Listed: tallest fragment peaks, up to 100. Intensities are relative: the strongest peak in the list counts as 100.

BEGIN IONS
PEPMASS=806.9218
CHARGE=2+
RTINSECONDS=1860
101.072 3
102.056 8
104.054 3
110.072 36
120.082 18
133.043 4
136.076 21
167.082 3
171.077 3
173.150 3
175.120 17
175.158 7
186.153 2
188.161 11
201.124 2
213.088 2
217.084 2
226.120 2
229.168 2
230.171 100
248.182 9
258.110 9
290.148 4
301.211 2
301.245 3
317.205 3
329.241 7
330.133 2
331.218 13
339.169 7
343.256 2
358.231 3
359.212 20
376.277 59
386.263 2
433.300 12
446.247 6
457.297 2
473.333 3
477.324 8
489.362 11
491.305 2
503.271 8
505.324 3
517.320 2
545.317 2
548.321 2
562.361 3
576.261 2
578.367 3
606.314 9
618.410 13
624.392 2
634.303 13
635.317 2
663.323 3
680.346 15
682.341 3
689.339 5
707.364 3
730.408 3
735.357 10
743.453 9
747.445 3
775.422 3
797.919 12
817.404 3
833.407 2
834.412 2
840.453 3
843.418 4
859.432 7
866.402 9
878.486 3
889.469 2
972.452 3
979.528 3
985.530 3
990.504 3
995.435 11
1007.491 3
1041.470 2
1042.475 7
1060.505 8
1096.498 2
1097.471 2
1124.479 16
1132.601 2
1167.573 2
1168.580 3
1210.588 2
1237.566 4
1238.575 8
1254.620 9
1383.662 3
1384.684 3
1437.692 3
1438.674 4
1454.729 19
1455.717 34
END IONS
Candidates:
  [TMT6plex]-ESGMTMEELK[TMT6plex], probability 99%
Modifications: a TMT 6/10/11-plex tag on the N-terminus and a TMT 6/10/11-plex tag on K10
Molecular formula: C62[13C]8H119N13[15N]2O23S2
Matched intensity: 46%
Bond coverage: 9 of 9
Species: Homo sapiens
Neutral mass: 1611.829 Da
Order not shown by the fragments: none
Ions assigned:
376.277: y1
489.362: y2
618.410: y3
747.445: y4
878.486: y5
979.528: y6
1167.573: y8
1254.620: y9
359.212: b1
446.247: b2
503.271: b3
634.303: b4
735.357: b5
866.402: b6
995.435: b7
1124.479: b8
1237.566: b9
730.408: y4-NH3
331.218: a1
606.314: a4
707.364: a5
797.919: prec-H2O²⁺
102.056: imm E
104.054: imm M
230.171: tag ion
1168.580: y8 isotope

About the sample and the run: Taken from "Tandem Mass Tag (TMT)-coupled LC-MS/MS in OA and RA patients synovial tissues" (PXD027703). The material is from Homo sapiens. Experimental condition: run type: fraction series; material: synovial tissue; mixed groups: rheumatoid arthritis pools and osteoarthritis pools; extract: high pH reversed-phase peptide fraction. Digestion enzyme: trypsin. Fragment spectra were generated by HCD and measured on Q Exactive.